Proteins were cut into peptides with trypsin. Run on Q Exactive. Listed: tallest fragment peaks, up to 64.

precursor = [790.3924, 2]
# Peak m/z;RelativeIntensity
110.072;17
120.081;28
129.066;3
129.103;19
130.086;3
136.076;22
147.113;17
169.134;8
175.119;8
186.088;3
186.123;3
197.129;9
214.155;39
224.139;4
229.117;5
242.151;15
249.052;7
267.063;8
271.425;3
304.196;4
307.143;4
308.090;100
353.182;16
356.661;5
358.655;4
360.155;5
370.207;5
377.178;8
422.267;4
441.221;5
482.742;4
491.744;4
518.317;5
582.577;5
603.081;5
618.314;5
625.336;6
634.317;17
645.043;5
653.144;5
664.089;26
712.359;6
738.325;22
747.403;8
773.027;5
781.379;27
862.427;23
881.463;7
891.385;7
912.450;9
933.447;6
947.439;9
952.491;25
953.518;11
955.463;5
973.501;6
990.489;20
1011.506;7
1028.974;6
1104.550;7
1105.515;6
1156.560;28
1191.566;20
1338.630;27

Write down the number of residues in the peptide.
15 residues.

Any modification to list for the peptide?
No, there is none to report.

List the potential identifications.
QIFSNGADLSGISDR - confident

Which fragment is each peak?
y1	175.119
y3	377.178
y6	634.317
y7	747.403
y8	862.427
y10	990.489
y12	1191.566
y13	1338.630
b2	242.151
y3-NH3	360.155
b2-H2O	224.139
a2	214.155
parent-H2O^2	781.379
imm. F	120.081

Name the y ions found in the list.
y1, y3, y6, y7, y8, y10, y12 and y13.

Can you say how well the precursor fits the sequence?
+4.1 ppm, based on a calculated m/z of 790.3892.

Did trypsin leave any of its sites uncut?
Zero.